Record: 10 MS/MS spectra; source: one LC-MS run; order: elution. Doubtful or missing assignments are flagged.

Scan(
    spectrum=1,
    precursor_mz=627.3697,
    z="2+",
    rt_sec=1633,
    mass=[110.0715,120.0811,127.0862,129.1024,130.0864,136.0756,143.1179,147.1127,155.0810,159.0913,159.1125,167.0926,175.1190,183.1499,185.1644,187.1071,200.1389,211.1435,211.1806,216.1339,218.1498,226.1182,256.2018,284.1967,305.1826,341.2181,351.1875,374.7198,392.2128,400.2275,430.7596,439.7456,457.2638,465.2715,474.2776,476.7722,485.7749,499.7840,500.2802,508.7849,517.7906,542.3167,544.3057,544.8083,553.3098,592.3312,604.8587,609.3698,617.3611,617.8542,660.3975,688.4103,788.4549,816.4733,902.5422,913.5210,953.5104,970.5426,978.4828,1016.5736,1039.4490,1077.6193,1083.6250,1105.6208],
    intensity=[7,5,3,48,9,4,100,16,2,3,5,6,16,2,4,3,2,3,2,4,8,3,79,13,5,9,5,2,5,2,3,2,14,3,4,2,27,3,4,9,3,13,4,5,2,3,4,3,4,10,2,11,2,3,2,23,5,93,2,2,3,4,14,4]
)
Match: [Carbamidomethyl]-ILGPQGNTIKR, probability 80% / anything else, probability 20%
Peak identities:
175.1190	y1
688.4103	y6
816.4733	y7
913.5210	y8
457.2638	y8(2+)
970.5426	y9
485.7749	y9(2+)
1083.6250	y10
542.3167	y10(2+)
284.1967	b2
341.2181	b3
400.2275	y7-NH3(2+)
953.5104	y9-NH3
476.7722	y9-H2O(2+)
143.1179	a1
256.2018	a2
127.0862	int. GP-CO
155.0810	int. GP
226.1182	int. PQ

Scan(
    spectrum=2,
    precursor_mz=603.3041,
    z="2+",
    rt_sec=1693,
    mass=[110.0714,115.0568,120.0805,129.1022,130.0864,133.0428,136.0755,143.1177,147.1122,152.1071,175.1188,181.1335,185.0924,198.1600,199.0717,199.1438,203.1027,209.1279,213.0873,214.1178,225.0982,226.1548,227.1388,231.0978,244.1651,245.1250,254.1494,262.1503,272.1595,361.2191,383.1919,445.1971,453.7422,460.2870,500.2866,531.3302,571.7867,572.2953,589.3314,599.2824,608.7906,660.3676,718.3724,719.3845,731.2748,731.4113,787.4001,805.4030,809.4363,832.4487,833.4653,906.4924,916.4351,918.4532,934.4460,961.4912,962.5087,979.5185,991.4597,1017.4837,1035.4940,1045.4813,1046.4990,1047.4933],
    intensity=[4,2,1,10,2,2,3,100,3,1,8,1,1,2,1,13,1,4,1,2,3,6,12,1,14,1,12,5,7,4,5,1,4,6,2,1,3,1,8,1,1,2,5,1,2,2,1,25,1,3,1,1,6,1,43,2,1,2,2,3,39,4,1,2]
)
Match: [Carbamidomethyl]-ITESEEVVSR, probability 80% / anything else, probability 20%
Peak identities:
175.1188	y1
262.1503	y2
361.2191	y3
460.2870	y4
589.3314	y5
718.3724	y6
805.4030	y7
934.4460	y8
1035.4940	y9
272.1595	b2
245.1250	y2-NH3
787.4001	y7-H2O
916.4351	y8-H2O
1017.4837	y9-H2O
254.1494	b2-H2O
383.1919	b3-H2O
143.1177	a1
244.1651	a2
199.1438	int. VV
203.1027	int. TE-CO
213.0873	int. TE-H2O
231.0978	int. TE

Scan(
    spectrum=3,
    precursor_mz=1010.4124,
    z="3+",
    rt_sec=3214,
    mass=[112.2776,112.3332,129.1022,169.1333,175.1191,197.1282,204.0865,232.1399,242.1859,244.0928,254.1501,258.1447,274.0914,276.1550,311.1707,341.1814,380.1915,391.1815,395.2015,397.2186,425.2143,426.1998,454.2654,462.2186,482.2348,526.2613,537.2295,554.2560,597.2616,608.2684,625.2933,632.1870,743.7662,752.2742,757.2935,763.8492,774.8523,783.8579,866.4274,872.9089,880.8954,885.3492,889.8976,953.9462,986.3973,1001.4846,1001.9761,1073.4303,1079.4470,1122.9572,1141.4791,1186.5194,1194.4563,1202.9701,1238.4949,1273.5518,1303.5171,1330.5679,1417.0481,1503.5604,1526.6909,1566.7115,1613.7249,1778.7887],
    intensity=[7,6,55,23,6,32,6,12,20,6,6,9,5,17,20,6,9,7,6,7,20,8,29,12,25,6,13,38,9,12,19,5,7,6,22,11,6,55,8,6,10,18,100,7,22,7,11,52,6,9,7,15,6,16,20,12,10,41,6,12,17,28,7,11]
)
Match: [Delta:H(2)C(2)]-LGNNEAC[Carbamidomethyl]SSC[Carbamidomethyl]HC[Carbamidomethyl]SPVGSLSTQC[Carbamidomethyl]DSYGR, probability 90%
Mods: an acetaldehyde adduct on the N-terminus, carbamidomethylation on C7, carbamidomethylation on C10, carbamidomethylation on C12 and carbamidomethylation on C22
Error: -0.5 ppm
Cleavages seen: 21 of 26
Protein: Laminin subunit gamma-1 (LAMC1, P11047)
Peak identities:
175.1191	y1
232.1399	y2
395.2015	y3
482.2348	y4
597.2616	y5
757.2935	y6
885.3492	y7
986.3973	y8
1073.4303	y9
1186.5194	y10
1273.5518	y11
1330.5679	y12
1526.6909	y14
763.8492	y14(2+)
1613.7249	y15
1079.4470	y19(2+)
1122.9572	y20(2+)
1202.9701	y21(2+)
1238.4949	y22(2+)
1417.0481	y25(2+)
197.1282	b2
311.1707	b3
425.2143	b4
554.2560	b5
625.2933	b6
752.2742	b13(2+)
1194.4563	y21-NH3(2+)
608.2684	b6-NH3
743.7662	b13-NH3(2+)
169.1333	a2
397.2186	a4
526.2613	a5
244.0928	int. NE
254.1501	int. PVG
258.1447	int. GSL
341.1814	int. SPVG
454.2654	int. PVGSL

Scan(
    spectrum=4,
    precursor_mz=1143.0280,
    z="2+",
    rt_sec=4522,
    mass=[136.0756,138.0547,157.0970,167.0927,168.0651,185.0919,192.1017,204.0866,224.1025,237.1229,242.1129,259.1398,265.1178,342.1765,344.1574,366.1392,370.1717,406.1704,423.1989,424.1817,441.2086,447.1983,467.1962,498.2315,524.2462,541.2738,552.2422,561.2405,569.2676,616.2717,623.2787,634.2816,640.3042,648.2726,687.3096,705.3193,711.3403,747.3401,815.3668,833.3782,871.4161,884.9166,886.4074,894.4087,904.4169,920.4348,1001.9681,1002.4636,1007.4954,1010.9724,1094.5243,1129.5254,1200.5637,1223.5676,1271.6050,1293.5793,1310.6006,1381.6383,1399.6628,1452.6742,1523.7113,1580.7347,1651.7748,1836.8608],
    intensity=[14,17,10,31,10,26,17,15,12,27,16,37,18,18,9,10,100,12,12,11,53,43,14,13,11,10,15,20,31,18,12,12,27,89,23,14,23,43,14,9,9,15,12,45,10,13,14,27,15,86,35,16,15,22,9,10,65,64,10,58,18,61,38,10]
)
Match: YTPSGQAGAAASESLFVSNH[Carbamidomethyl]AY, probability 70% / anything else, probability 30%
Peak identities:
447.1983	y3
561.2405	y4
648.2726	y5
747.3401	y6
894.4087	y7
1007.4954	y8
1094.5243	y9
1223.5676	y10
1310.6006	y11
1381.6383	y12
1452.6742	y13
1523.7113	y14
1580.7347	y15
1651.7748	y16
1836.8608	y18
1010.9724	y20(2+)
265.1178	b2
634.2816	b6
705.3193	b7
833.3782	b9
904.4169	b10
1293.5793	y11-NH3
1001.9681	y20-H2O(2+)
1002.4636	y20-NH3(2+)
344.1574	b3-H2O
616.2717	b6-H2O
687.3096	b7-H2O
815.3668	b9-H2O
886.4074	b10-H2O
237.1229	a2
157.0970	int. PS-CO
185.0919	int. PS
224.1025	int. PSG-H2O
242.1129	int. PSG
370.1717	int. PSGQ
441.2086	int. PSGQA
467.1962	int. SNH[Carbamidomethyl]A
498.2315	int. PSGQAG
136.0756	immonium Y

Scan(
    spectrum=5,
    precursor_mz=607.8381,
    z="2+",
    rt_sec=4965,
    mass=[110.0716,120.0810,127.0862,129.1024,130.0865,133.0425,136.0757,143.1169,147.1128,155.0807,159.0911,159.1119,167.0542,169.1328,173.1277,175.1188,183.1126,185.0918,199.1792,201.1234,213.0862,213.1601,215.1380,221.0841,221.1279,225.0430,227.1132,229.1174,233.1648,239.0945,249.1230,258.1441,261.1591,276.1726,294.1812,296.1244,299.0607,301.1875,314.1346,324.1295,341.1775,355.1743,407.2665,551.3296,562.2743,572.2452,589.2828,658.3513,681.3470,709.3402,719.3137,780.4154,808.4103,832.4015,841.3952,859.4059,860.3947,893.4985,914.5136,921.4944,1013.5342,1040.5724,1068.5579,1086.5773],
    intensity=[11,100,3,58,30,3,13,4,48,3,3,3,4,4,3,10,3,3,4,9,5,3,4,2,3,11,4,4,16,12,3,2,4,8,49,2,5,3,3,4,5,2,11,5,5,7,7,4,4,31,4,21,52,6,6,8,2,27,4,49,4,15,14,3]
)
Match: [Carbamidomethyl]-SRGFGFVLFK, probability 40% / anything else, probability 60%
Peak identities:
147.1128	y1
294.1812	y2
407.2665	y3
914.5136	y8
562.2743	b5
709.3402	b6
355.1743	b6(2+)
808.4103	b7
921.4944	b8
1068.5579	b9
129.1024	y1-H2O
130.0865	y1-NH3
276.1726	y2-H2O
681.3470	a6
780.4154	a7
893.4985	a8
1040.5724	a9
213.1601	int. VL
233.1648	int. LF-CO
261.1591	int. LF
120.0810	immonium F

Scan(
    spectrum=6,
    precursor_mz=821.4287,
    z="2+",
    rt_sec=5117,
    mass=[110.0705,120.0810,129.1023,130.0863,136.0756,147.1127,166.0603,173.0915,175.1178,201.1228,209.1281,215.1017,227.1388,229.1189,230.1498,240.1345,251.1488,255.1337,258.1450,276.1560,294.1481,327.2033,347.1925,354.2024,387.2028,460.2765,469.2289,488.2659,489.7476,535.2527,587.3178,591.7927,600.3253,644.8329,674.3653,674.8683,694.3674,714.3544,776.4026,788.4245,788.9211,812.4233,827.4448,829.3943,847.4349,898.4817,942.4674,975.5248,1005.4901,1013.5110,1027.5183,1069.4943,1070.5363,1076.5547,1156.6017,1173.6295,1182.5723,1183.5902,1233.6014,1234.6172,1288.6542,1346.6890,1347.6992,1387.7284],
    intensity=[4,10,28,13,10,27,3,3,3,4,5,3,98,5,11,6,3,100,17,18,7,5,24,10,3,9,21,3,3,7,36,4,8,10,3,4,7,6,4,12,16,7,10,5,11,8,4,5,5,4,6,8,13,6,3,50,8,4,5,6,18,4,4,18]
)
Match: [Delta:H(2)C(2)]-EVVDPTKC[Carbamidomethyl]NLLAEK, probability 90%
Mods: an acetaldehyde adduct on the N-terminus and carbamidomethylation on C8
Error: -0.9 ppm
Cleavages seen: 10 of 13
Protein: Alpha-2-HS-glycoprotein (AHSG, P12763)
Peak identities:
147.1127	y1
276.1560	y2
347.1925	y3
460.2765	y4
847.4349	y7
975.5248	y8
488.2659	y8(2+)
1173.6295	y10
587.3178	y10(2+)
1288.6542	y11
644.8329	y11(2+)
1387.7284	y12
694.3674	y12(2+)
255.1337	b2
354.2024	b3
469.2289	b4
1069.4943	b9
535.2527	b9(2+)
1182.5723	b10
591.7927	b10(2+)
129.1023	y1-H2O
130.0863	y1-NH3
258.1450	y2-H2O
1156.6017	y10-NH3
227.1388	a2
812.4233	prec-H2O(2+)
215.1017	int. VD
230.1498	int. TK
327.2033	int. PTK

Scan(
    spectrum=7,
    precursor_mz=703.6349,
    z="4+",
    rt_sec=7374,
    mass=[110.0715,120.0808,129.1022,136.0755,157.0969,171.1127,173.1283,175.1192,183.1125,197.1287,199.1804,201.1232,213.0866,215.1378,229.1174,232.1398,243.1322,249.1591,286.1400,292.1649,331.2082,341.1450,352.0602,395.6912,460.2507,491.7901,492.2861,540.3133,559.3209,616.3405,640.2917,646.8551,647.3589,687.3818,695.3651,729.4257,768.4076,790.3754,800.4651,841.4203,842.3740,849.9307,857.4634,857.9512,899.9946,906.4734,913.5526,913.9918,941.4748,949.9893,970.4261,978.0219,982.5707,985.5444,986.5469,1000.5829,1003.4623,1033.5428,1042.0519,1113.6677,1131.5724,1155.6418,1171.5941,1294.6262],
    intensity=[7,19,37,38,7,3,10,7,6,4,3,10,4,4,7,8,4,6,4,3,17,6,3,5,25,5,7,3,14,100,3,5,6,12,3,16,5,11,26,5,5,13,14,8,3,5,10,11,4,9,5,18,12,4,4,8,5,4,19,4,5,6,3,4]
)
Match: no confident match

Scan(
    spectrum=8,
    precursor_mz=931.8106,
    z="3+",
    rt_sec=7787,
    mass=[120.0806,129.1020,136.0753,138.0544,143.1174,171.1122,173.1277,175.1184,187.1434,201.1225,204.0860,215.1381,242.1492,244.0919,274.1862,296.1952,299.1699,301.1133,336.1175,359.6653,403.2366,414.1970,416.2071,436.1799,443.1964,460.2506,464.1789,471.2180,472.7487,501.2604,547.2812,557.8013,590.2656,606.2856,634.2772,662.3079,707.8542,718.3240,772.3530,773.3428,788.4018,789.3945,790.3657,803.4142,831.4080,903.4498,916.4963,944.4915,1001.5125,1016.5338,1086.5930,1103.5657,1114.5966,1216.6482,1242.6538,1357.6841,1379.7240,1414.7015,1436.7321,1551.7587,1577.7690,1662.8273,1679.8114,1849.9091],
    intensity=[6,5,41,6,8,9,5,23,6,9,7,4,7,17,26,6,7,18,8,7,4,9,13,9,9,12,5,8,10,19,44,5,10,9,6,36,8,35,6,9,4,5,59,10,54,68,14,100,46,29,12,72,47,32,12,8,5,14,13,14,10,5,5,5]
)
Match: [Carbamidomethyl]-RNDFQLIGIQDGYLSLLQDSGEVR, probability 65% / anything else, probability 35%
Peak identities:
175.1184	y1
274.1862	y2
460.2506	y4
547.2812	y5
662.3079	y6
790.3657	y7
903.4498	y8
1016.5338	y9
1103.5657	y10
1216.6482	y11
1436.7321	y13
1551.7587	y14
1679.8114	y15
1849.9091	y17
443.1964	b3
590.2656	b4
718.3240	b5
359.6653	b5(2+)
831.4080	b6
416.2071	b6(2+)
944.4915	b7
472.7487	b7(2+)
1001.5125	b8
501.2604	b8(2+)
1114.5966	b9
557.8013	b9(2+)
1242.6538	b10
1357.6841	b11
1414.7015	b12
707.8542	b12(2+)
1577.7690	b13
772.3530	y7-H2O
773.3428	y7-NH3
803.4142	a6
916.4963	a7
143.1174	int. IG-CO
171.1122	int. IG
173.1277	int. LS-CO
201.1225	int. LS
242.1492	int. QL
244.0919	int. QD
299.1699	int. GIQ
301.1133	int. QDG
336.1175	int. DGY
414.1970	int. GIQD
464.1789	int. QDGY
120.0806	immonium F
136.0753	immonium Y

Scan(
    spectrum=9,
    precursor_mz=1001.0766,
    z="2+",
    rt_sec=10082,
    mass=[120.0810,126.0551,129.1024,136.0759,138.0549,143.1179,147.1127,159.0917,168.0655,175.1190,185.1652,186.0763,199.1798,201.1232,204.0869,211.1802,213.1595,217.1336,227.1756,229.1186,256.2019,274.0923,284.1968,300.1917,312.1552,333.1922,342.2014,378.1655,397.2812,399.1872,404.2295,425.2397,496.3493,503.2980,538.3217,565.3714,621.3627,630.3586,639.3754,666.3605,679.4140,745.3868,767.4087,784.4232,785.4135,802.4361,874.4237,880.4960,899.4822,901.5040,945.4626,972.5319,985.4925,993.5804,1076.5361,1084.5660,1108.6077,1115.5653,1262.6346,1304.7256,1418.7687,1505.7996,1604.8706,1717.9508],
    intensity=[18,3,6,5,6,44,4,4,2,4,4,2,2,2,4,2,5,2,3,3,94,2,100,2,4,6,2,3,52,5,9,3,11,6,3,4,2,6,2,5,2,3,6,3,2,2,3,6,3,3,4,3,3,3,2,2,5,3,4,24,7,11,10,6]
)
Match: [Carbamidomethyl]-LLIVSNPVDILTYVAWK, probability 70% / anything else, probability 30%
Peak identities:
147.1127	y1
333.1922	y2
404.2295	y3
503.2980	y4
666.3605	y5
767.4087	y6
880.4960	y7
993.5804	y8
1108.6077	y9
1304.7256	y11
1418.7687	y12
1505.7996	y13
1604.8706	y14
1717.9508	y15
284.1968	b2
397.2812	b3
496.3493	b4
129.1024	y1-H2O
565.3714	b5-H2O
679.4140	b6-H2O
143.1179	a1
256.2019	a2
185.1652	int. IV-CO
199.1798	int. LI-CO
201.1232	int. DI-CO
213.1595	int. IV
227.1756	int. LI
229.1186	int. DI
300.1917	int. IVS
312.1552	int. PVD
342.2014	int. DIL
425.2397	int. PVDI
538.3217	int. PVDIL
639.3754	int. PVDILT
136.0759	immonium Y
159.0917	immonium W

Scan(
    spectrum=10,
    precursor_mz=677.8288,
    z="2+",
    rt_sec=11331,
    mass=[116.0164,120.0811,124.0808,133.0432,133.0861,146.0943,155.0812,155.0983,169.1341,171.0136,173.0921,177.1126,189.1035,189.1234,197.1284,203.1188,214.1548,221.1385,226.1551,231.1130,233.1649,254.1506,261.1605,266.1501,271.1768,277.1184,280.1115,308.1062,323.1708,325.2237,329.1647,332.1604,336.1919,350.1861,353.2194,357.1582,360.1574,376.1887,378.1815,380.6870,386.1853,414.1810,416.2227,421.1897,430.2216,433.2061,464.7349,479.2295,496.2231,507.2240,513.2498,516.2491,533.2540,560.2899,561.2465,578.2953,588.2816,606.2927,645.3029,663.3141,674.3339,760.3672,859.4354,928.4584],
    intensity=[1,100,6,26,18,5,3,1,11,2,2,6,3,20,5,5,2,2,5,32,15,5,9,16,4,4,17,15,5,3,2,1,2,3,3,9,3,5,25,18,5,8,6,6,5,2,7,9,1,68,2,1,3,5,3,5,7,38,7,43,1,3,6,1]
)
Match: [Delta:H(2)C(2)]-FGFEVGPVC[Carbamidomethyl]FLG, probability 90%
Mods: an acetaldehyde adduct on the N-terminus and carbamidomethylation on C9
Error: +0.2 ppm
Cleavages seen: 9 of 11
Protein: Collagen alpha-1(XI) chain (COL11A1, P12107)
Peak identities:
189.1234	y2
336.1919	y3
496.2231	y4
231.1130	b2
378.1815	b3
507.2240	b4
606.2927	b5
663.3141	b6
760.3672	b7
859.4354	b8
588.2816	b5-H2O
645.3029	b6-H2O
146.0943	a1
203.1188	a2
350.1861	a3
479.2295	a4
578.2953	a5
155.0812	int. GP
169.1341	int. PV-CO
197.1284	int. PV
233.1649	int. FL-CO
254.1506	int. VGP
261.1605	int. FL
277.1184	int. FE
280.1115	int. C[Carbamidomethyl]F-CO
308.1062	int. C[Carbamidomethyl]F
353.2194	int. VGPV
357.1582	int. PVC[Carbamidomethyl]
376.1887	int. FEV
414.1810	int. GPVC[Carbamidomethyl]
421.1897	int. C[Carbamidomethyl]FL
433.2061	int. GFEV
120.0811	immonium F
133.0432	immonium C(cam)

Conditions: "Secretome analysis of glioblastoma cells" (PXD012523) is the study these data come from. Biological source: Homo sapiens. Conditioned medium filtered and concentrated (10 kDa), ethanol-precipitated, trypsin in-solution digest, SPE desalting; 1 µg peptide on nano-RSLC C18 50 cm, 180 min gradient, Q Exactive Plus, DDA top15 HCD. Experimental condition: strain: LN308 glioblastoma cell line; material: conditioned medium (secretome); medium: serum-free DMEM; extract: ethanol-precipitated proteins, tryptic digest. Enzyme: trypsin. Fragmented by HCD.